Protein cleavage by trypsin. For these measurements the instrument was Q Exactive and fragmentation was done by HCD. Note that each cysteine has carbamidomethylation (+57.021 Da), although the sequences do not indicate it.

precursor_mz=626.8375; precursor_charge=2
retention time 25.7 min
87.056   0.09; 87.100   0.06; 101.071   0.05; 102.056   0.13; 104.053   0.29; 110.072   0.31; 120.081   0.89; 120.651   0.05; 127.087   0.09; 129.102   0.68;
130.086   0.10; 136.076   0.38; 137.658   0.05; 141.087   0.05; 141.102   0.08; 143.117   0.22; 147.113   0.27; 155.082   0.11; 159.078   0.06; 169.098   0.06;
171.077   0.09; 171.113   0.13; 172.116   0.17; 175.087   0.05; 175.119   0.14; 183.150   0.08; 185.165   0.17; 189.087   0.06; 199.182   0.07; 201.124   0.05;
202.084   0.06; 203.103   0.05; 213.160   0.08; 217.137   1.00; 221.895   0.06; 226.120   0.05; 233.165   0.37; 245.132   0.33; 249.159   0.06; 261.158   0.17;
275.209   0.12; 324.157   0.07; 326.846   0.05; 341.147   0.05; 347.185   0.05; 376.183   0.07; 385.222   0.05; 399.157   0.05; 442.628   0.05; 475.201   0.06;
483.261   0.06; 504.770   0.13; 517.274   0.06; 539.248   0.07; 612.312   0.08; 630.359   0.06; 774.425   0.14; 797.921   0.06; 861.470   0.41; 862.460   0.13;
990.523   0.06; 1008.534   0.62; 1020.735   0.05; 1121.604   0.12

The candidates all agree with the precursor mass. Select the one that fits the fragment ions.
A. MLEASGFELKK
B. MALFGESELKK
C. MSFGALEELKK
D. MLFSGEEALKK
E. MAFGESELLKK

It is D, MLFSGEEALKK. Counting the matched b and y ions gives 6 for A, 3 for B, 3 for C, 8 for D and 3 for E.

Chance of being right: 99%
Peak assignments:
147.113	y1
275.209	y2
774.425	y7
861.470	y8
1008.534	y9
504.770	y9^2
1121.604	y10
245.132	b2
129.102	y1-18
130.086	y1-17
990.523	y9-18
217.137	a2
233.165	int LF-28
261.158	int LF
102.056	imm(E)
104.053	imm(M)
120.081	imm(F)